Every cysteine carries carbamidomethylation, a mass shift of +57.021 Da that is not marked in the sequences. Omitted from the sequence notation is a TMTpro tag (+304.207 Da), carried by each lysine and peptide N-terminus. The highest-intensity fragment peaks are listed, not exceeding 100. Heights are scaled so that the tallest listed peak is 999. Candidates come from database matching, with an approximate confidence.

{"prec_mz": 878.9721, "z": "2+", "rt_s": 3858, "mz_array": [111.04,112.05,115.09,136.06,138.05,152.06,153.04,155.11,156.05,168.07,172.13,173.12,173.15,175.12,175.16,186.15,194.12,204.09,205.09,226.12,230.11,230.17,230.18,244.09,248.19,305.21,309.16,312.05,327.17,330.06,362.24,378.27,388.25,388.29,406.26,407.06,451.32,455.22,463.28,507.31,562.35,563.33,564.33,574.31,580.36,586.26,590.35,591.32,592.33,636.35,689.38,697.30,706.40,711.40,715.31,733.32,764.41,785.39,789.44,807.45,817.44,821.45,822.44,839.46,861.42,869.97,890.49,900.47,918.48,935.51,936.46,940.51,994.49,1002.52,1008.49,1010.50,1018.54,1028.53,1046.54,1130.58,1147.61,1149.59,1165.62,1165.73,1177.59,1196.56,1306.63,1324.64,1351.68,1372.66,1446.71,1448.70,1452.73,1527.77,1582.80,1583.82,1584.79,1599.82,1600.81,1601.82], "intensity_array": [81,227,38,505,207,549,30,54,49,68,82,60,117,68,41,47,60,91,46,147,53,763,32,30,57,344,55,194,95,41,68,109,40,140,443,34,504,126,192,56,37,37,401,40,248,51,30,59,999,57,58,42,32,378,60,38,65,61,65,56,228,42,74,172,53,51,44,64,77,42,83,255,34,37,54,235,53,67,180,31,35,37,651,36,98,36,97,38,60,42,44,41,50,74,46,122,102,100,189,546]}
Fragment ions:
451.32	y1
580.36	y2
711.40	y3
839.46	y4
940.51	y5
1165.62	y7
1351.68	y9
406.26	b1
463.28	b2
592.33	b3
689.38	b4
817.44	b5
918.48	b6
1046.54	b7
1177.59	b8
1306.63	b9
562.35	y2-H2O
821.45	y4-H2O
822.44	y4-NH3
1147.61	y7-H2O
574.31	b3-H2O
900.47	b6-H2O
1028.53	b7-H2O
378.27	a1
564.33	a3
789.44	a5
890.49	a6
1018.54	a7
1149.59	a8
869.97	precursor-H2O++
226.12	int(PQ)
230.11	int(QT)
309.16	int(PQT-H2O)
327.17	int(PQT)
455.22	int(PQTQ)
586.26	int(PQTQM)
715.31	int(PQTQME)
305.21	whole tag
Peptide matches:
* TGEPQTQMEK (confident)
Modified residues: only the fixed ones; Precursor mass error: -1.5 ppm; Share of listed intensity explained: 51%; Backbone bonds with an ion: 9 of 9; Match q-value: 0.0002; Protein: Unconventional myosin-XVIIIb (MYO18B, Q8IUG5); Position in protein: 348-357; Taxon: Homo sapiens; Neutral mass: 1755.930 Da; Residues the ladder does not order: none

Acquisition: Organism(s): Homo sapiens. The study asks how a gain-of-function mutation in the ubiquitin ligase adaptor KLHL24 causes heart failure. It compares patient-derived induced pluripotent stem cell cardiomyocytes carrying the mutation with gene-repaired isogenic controls by TMT proteomics, and patient left ventricle tissue with control tissue by label-free proteomics. Digestion: trypsin. MS/MS on Orbitrap Exploris 480, fragmentation by HCD.